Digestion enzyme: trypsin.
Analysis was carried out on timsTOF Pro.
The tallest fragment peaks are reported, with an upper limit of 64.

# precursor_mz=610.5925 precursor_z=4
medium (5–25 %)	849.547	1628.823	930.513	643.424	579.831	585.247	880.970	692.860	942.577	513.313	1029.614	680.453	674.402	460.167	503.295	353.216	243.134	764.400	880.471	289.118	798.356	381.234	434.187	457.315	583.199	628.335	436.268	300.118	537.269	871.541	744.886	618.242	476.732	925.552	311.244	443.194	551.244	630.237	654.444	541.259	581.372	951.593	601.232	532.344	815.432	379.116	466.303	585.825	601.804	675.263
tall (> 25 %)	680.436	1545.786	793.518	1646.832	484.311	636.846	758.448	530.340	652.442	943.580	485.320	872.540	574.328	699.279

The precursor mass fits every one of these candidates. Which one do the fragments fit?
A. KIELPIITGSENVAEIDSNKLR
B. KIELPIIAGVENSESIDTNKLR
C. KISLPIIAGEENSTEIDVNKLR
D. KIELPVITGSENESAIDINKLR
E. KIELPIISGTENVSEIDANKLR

KIELPVITGSENESAIDINKLR, listed as D.

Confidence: secure, 99%
Labelled peaks: b6 at 680.436 | y14 at 1545.786 | b7 at 793.518 | y15 at 1646.832 | b4 at 484.311 | y11^2 at 636.846 | y6 at 758.448 | y4 at 530.340 | a6 at 652.442 | y15-H2O at 1628.823 | y5 at 643.424 | y10^2 at 579.831 | y16^2 M+1 at 880.970 | y12-NH3^2 at 692.860 | y8 at 942.577 | y4-NH3 at 513.313 | y9 at 1029.614 | int. SENE at 460.167 | b3-H2O at 353.216 | int. IE at 243.134 | y14-H2O^2 at 764.400 | y16^2 at 880.471 | y11-NH3^2 at 628.335 | y7^2 at 436.268 | y7 at 871.541 | y13^2 at 744.886 | y8-NH3 at 925.552 | b5 at 581.372 | b9 at 951.593 | b4-H2O at 466.303